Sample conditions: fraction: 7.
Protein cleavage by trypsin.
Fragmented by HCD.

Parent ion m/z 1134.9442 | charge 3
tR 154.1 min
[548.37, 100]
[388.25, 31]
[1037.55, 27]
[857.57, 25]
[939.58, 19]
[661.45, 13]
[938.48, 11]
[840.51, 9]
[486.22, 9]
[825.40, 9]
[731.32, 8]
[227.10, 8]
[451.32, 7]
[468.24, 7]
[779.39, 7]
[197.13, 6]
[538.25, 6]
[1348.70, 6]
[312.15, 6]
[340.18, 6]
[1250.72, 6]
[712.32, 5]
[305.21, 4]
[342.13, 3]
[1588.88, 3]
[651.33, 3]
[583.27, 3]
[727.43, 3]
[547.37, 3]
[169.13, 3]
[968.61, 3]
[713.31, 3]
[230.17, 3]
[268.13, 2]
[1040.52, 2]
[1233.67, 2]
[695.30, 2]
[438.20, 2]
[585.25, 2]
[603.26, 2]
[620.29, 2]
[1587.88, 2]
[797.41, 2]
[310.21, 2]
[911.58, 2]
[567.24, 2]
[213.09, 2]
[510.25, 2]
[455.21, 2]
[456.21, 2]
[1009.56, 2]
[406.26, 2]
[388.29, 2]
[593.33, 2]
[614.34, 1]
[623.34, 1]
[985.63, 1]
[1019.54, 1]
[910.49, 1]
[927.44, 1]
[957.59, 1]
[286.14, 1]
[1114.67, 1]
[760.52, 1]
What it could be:
- (tmtpro)-T(ph)PELIVPVDPELQPSTSTEQPVIPK(tmtpro) [confident, 98%]
Mods: a TMTpro tag on the N-terminus, phosphorylation on T1 and a TMTpro tag on K25 | Theoretical neutral mass: 3401.8232 Da | Precursor mass error: -3.7 ppm | Bonds covered: 15 of 24 | Neutral mass: 3401.811 Da | Residues whose order the peaks leave open: P2-E3, P7-V8, P10-Q13, P14-T18
Annotation:
  169.13 internal VP-CO
  197.13 internal VP
  213.09 internal DP
  227.10 internal PE
  268.13 internal PST-H2O
  286.14 internal PST
  305.21 whole tag
  310.21 internal IVP
  312.15 internal PVD
  340.18 internal PEL
  342.13 internal DPE
  451.32 y1
  455.21 internal DPEL
  456.21 internal TEQP
  468.24 internal PELQ
  486.22 b1
  538.25 internal PVDPE
  548.37 y2
  603.26 internal PSTSTE
  614.34 b3-H3PO4
  651.33 internal PVDPEL
  661.45 y3
  712.32 b3
  727.43 b4-H3PO4
  760.52 y4
  797.41 a4
  825.40 b4
  840.51 b5-H3PO4
  857.57 y5
  910.49 a5
  938.48 b5
  939.58 b6-H3PO4
  968.61 y6-NH3
  985.63 y6
  1009.56 a6
  1019.54 b6-H2O
  1037.55 b6
  1114.67 y7
  1233.67 b8
  1250.72 b9-H3PO4
  1348.70 b9
  1587.88 y12
  1588.88 y12 13C